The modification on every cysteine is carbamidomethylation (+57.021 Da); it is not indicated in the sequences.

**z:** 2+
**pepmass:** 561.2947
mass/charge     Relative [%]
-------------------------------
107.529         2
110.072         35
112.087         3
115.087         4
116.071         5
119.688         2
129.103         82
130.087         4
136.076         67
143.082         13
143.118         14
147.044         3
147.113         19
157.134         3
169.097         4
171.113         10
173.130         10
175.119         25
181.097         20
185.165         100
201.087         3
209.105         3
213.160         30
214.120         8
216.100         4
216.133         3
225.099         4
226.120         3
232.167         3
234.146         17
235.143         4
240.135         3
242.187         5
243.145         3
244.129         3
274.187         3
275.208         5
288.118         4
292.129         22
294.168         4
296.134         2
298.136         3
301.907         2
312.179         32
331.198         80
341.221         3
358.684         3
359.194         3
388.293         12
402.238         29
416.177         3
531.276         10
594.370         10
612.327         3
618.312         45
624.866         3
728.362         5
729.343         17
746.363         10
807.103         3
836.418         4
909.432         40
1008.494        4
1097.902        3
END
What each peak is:
mz,ion
147.113,y1 +K
234.146,y2 +S
331.198,y3 +P
402.238,y4 +A
531.276,y5 +E
618.312,y6 +S
746.363,y7 +Q
909.432,y8 +Y
1008.494,y9 +V
213.160,b2 +IV
129.103,y1-H2O
130.087,y1-NH3
216.133,y2-H2O
728.362,y7-H2O
729.343,y7-NH3
185.165,a2
169.097,internal-AP
201.087,internal-EA
216.100,internal-QS
288.118,internal-SEA
292.129,internal-YQ
416.177,internal-QSEA
136.076,immonium Y
Leading candidate: IVYQSEAPSK (0.99)
Elemental formula: C50H80N12O17; Bond coverage: 9 of 9; From protein: Thiamine-phosphate pyrophosphorylase (NCU11173, A7UVT5); Residues: 185-194; Organism: Neurospora crassa; Observed mass: 1120.575 Da

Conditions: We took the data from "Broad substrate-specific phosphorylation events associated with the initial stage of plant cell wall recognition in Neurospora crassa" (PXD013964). Sample source (organism): Neurospora crassa. Recorded for this sample: strain: FGSC 2489; genotype: wild type; medium: Vogel's salts, pre-grown on 2% sucrose; treatment: cellobiose; dose: 0.5%; time: 2 minute. Digestion enzyme: trypsin. Source instrument: Q Exactive.